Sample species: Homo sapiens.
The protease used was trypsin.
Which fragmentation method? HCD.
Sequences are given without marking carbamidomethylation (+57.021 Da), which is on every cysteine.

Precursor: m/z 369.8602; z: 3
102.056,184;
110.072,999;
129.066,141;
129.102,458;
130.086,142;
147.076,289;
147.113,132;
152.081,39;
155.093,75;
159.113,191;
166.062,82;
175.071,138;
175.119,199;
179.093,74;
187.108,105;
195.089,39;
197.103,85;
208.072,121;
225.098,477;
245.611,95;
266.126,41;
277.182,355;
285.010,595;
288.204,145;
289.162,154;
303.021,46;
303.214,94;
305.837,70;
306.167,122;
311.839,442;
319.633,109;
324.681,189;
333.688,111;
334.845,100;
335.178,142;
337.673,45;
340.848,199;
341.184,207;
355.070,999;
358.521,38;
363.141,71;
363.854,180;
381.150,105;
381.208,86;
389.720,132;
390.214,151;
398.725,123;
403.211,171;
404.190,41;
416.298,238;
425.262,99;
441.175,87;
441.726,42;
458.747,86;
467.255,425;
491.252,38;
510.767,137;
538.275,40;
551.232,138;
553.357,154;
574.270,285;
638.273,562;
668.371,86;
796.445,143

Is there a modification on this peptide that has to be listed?
None.

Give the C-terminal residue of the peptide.
K = lysine.

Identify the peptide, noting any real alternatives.
- SSHQDHLRK (very strong, 99%)

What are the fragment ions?
mz,ion
147.113,y1
303.214,y2
416.298,y3
553.357,y4
277.182,y4^2+
796.445,y6
398.725,y6^2+
467.255,y7^2+
311.839,y7^3+
510.767,y8^2+
340.848,y8^3+
175.071,b2
129.102,y1-18
130.086,y1-17
389.720,y6-18^2+
390.214,y6-17^2+
147.076,a2
363.854,parent-18^3+
381.150,int HQD
110.072,imm(H)
341.184,y8^3+ isotope